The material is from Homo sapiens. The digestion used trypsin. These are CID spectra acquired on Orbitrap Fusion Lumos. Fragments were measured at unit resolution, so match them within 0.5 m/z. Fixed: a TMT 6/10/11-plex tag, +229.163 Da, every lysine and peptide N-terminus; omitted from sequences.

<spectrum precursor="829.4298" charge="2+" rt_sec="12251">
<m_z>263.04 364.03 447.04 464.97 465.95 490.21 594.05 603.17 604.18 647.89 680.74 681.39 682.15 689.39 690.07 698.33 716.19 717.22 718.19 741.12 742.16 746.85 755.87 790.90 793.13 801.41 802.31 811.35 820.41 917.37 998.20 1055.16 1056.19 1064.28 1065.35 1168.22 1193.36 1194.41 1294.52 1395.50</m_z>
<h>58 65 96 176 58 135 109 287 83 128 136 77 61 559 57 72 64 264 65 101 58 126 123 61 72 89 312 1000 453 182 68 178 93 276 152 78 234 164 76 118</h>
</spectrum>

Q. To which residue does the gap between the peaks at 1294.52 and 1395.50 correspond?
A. The interval measures 100.98 and matches threonine (T), residue mass 101.05.

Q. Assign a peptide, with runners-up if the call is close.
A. LFIGGLSFETTDE, secure, 99%

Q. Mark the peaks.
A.
precursor-H2O 2+: 820.41
a_6: 802.31
b_3: 603.17
b_8: 1064.28
b_5: 717.22
b_9: 1193.36
b_7: 917.37
y_10: 1055.16
y_4: 464.97
b_9 13C: 1194.41
b_8 13C: 1065.35
b_2: 490.21
b_11: 1395.50
y_5: 594.05
y_6: 741.12
y_4-H2O: 447.04
y_10 13C: 1056.19
b_3 13C: 604.18
y_11: 1168.22
b_10: 1294.52
y_9: 998.20
b_5 13C: 718.19
y_3: 364.03
y_4 13C: 465.95
y_2: 263.04
y_6 13C: 742.16

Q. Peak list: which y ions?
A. y2, y3, y4, y5, y6, y9, y10 and y11.

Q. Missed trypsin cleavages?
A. It has none.

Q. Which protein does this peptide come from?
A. Heterogeneous nuclear ribonucleoprotein A1 (HNRNPA1, P09651), residues 16 to 28; the same sequence is also encoded elsewhere (other genes: 2).